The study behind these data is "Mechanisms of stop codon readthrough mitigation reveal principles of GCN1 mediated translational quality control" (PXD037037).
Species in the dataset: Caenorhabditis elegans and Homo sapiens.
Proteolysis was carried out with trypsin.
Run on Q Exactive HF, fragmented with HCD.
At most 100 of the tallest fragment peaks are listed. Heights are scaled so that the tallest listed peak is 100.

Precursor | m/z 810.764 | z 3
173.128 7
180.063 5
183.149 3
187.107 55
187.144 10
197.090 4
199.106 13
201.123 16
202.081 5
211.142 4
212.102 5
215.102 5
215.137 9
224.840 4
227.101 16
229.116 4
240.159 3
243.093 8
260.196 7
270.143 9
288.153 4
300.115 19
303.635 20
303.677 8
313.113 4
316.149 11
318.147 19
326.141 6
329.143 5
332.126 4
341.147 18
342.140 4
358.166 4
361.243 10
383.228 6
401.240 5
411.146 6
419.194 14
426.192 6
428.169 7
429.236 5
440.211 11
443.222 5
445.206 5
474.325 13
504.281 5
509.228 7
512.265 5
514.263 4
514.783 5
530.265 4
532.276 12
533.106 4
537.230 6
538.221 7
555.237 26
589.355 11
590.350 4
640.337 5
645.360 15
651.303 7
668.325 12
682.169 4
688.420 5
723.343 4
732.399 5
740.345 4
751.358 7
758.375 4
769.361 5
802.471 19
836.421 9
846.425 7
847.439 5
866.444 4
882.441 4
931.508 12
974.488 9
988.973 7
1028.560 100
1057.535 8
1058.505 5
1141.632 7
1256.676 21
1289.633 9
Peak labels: {"y2": 260.196, "y3": 361.243, "y4": 474.325, "y5": 589.355, "y6": 688.420, "y7": 802.471, "y8": 931.508, "y9": 1028.560, "y9++": 514.783, "y10": 1141.632, "y11": 1256.676, "b2": 318.147, "b3": 419.194, "b4": 532.276, "b5": 645.360, "b6": 732.399, "b7": 846.425, "b8": 974.488, "b11": 1289.633, "b4-H2O": 514.263, "b9-H2O": 1057.535, "b9-NH3": 1058.505, "a4": 504.281, "int TVD": 316.149, "int NVD": 329.143, "int PEN": 341.147, "int TVDI": 429.236, "int PENV": 440.211, "int LSNQ": 443.222, "int PENVD": 555.237, "int PENVDI": 668.325}
Potential peptides:
#1 (+42.01)-M(+15.99)KTILSNQTVDIPENVDITLK 99%
PTMs: acetylation on the N-terminus and oxidation on M1 | Chemical formula: C105H180N26O37S | Explained intensity: 51% | Bond coverage: 17 of 20 | Measured neutral mass: 2429.270 Da